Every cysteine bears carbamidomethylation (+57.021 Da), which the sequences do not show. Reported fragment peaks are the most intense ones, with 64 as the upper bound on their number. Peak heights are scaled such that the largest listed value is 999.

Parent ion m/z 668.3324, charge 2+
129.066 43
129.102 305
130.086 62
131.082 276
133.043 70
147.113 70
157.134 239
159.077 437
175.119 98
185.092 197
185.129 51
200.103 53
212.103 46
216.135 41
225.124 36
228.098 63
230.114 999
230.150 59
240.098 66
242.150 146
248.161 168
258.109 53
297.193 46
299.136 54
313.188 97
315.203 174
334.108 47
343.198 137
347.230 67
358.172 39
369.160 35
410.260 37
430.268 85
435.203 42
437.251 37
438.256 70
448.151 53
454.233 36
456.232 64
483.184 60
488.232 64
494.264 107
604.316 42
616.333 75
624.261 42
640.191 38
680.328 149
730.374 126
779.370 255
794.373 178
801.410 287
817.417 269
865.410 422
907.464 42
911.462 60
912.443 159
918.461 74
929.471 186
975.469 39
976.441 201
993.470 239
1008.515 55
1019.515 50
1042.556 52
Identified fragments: 147.113 = y1, 248.161 = y2, 347.230 = y3, 494.264 = y4, 680.328 = y6, 794.373 = y7, 865.410 = y8, 993.470 = y9, 159.077 = b2, 230.114 = b3, 343.198 = b4, 129.102 = y1-18, 130.086 = y1-17, 230.150 = y2-18, 430.268 = y4-64, 616.333 = y6-64, 730.374 = y7-64, 801.410 = y8-64, 929.471 = y9-64, 976.441 = y9-17, 488.232 = y9-18^2, 1042.556 = y10-64, 212.103 = b3-18, 454.233 = b5-17, 131.082 = a2, 315.203 = a4, 157.134 = int. AI-28, 185.129 = int. AI, 200.103 = int. QA, 242.150 = int. IQ, 313.188 = int. AIQ, 334.108 = int. GEM(+15.99), 448.151 = int. NGEM(+15.99)
Peptide candidates:
* SAAIQANGEM(+15.99)VTK, confident, 99%
Mods: oxidation on M10 | Molecular formula: C54H94N16O21S | Theoretical neutral mass: 1334.6500 Da | Matched intensity: 71% | Bond coverage: 10 of 12 | Measured neutral mass: 1334.650 Da

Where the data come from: In terms of species, the sample is from Homo sapiens. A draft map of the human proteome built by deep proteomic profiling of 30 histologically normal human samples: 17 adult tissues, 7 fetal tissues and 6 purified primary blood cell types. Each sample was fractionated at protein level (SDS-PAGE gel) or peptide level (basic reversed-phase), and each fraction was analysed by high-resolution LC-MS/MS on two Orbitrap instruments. The sample: clinical group: histologically normal; time: fetal; material: liver; extract: basic reversed-phase peptide fractionation; method: basic reversed-phase fractionation, LTQ Orbitrap Elite; fraction: 09. Precursor fragmentation: HCD.